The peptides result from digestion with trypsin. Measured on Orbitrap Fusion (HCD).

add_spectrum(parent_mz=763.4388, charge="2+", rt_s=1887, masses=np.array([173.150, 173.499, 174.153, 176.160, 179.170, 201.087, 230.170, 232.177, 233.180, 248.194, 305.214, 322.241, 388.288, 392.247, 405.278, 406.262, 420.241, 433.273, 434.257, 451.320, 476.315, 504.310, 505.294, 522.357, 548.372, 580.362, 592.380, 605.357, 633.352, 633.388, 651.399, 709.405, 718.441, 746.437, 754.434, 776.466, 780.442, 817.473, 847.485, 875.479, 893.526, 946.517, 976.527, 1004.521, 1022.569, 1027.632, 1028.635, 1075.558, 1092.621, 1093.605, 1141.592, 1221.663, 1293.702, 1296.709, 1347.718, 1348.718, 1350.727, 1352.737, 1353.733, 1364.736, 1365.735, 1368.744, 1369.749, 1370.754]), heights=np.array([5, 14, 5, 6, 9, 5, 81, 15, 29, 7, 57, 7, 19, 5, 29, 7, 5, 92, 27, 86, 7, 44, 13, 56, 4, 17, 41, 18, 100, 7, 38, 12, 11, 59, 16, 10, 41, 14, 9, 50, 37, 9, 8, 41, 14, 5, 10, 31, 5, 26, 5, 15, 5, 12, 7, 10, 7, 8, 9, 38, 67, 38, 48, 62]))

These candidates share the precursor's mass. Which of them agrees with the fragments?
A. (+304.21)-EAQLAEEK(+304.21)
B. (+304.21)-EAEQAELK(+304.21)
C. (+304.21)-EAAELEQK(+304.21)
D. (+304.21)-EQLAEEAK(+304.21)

A fits best. The counts of b and y ions that match are 13 for A, 5 for B, 5 for C and 10 for D.

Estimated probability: 0.99
Peaks accounted for: 451.32 [y1 +K(+304.21)] | 580.36 [y2 +E] | 709.41 [y3 +E] | 780.44 [y4 +A] | 893.53 [y5 +L] | 1092.62 [y7 +AQ] | 434.26 [b1 +(+304.21)-E] | 505.29 [b2 +A] | 633.35 [b3 +Q] | 746.44 [b4 +L] | 817.47 [b5 +A] | 946.52 [b6 +E] | 1075.56 [b7 +E] | 406.26 [a1] | 605.36 [a3] | 718.44 [a4] | 754.43 [p-H2O++] | 305.21 [tag ion]